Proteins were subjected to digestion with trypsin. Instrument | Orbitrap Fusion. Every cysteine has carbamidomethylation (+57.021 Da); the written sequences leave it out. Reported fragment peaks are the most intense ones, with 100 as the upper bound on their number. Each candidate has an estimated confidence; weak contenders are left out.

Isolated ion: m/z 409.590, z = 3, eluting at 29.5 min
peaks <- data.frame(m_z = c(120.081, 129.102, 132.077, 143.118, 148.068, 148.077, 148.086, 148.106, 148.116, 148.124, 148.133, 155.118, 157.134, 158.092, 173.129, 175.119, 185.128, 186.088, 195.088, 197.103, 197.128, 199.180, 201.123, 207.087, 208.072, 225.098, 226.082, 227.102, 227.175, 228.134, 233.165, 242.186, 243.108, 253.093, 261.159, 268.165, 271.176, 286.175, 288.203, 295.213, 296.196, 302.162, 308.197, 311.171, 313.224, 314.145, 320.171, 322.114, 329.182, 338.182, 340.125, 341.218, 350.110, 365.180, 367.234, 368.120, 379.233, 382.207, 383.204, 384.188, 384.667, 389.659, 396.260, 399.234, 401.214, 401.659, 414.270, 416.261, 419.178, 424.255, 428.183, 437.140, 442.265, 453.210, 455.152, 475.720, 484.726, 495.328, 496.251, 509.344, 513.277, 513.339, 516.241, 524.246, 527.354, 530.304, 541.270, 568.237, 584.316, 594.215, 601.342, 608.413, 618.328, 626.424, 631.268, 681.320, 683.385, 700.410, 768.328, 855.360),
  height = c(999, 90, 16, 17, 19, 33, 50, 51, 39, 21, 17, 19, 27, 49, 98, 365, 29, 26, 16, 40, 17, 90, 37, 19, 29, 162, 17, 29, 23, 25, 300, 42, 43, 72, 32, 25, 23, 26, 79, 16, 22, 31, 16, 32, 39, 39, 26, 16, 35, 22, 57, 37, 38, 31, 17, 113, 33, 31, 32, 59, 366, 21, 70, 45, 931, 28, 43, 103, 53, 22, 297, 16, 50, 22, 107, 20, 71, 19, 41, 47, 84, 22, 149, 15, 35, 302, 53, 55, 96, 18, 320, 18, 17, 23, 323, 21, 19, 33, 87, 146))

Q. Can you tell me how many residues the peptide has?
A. Residue count: 11.

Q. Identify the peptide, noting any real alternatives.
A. LKAITVANQIR
Confidence: very high

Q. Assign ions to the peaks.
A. {"175.119": "y1", "601.342": "y5", "530.304": "y4", "416.261": "y3", "584.316": "y5-NH3", "513.277": "y4-NH3", "288.203": "y2", "158.092": "y1-NH3", "509.344": "b5-H2O", "399.234": "y3-NH3", "414.270": "KAIT internal", "242.186": "b2", "313.224": "b3", "314.145": "ANQ internal", "527.354": "b5", "700.410": "y6", "286.175": "AIT internal", "268.165": "AIT-H2O internal", "271.176": "y2-NH3", "626.424": "b6", "296.196": "b3-NH3", "683.385": "y6-NH3", "608.413": "b6-H2O", "295.213": "b3-H2O"}
Probable co-eluting peptide: FLLSHDDPER, charge 3, m/z 410.20; its peaks: b2 261.159, y3 401.214, y4 516.241, y5 631.268, y6 768.328, y7 855.360